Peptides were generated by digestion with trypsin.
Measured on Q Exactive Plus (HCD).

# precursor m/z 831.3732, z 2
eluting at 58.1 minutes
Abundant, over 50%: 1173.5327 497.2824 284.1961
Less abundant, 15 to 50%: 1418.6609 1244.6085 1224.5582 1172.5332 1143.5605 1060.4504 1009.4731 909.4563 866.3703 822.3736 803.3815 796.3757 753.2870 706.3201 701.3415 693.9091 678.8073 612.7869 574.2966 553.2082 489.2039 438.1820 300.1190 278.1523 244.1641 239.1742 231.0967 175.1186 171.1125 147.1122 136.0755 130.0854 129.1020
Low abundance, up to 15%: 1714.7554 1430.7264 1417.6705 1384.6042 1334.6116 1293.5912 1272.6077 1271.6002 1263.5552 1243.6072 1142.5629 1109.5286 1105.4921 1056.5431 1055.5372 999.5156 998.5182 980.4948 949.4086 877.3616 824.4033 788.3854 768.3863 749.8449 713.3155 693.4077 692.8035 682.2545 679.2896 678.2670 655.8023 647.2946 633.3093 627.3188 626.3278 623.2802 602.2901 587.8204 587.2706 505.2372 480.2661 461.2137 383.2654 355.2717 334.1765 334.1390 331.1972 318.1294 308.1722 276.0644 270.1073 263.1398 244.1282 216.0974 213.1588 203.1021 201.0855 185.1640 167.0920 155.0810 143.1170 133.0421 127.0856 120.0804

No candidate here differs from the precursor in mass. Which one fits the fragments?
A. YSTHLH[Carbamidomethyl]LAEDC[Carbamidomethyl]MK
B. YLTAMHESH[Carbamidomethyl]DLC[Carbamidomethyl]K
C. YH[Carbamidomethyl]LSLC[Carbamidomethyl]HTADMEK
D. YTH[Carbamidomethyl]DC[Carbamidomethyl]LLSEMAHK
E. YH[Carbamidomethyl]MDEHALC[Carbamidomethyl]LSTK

Pick A, YSTHLH[Carbamidomethyl]LAEDC[Carbamidomethyl]MK.

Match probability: 90%
Assigned peaks: 147.1122 y1 | 278.1523 y2 | 438.1820 y3 | 553.2082 y4 | 682.2545 y5 | 753.2870 y6 | 866.3703 y7 | 1060.4504 y8 | 1173.5327 y9 | 587.2706 y9²⁺ | 655.8023 y10²⁺ | 706.3201 y11²⁺ | 749.8449 y12²⁺ | 489.2039 b4 | 602.2901 b5 | 796.3757 b6 | 909.4563 b7 | 980.4948 b8 | 1109.5286 b9 | 1224.5582 b10 | 612.7869 b10²⁺ | 1384.6042 b11 | 692.8035 b11²⁺ | 129.1020 y1-H2O | 130.0854 y1-NH3 | 647.2946 y10-NH3²⁺ | 334.1390 b3-H2O | 461.2137 a4 | 574.2966 a5 | 822.3736 precursor-H2O²⁺ | 133.0421 immonium C(cam) | 136.0755 immonium Y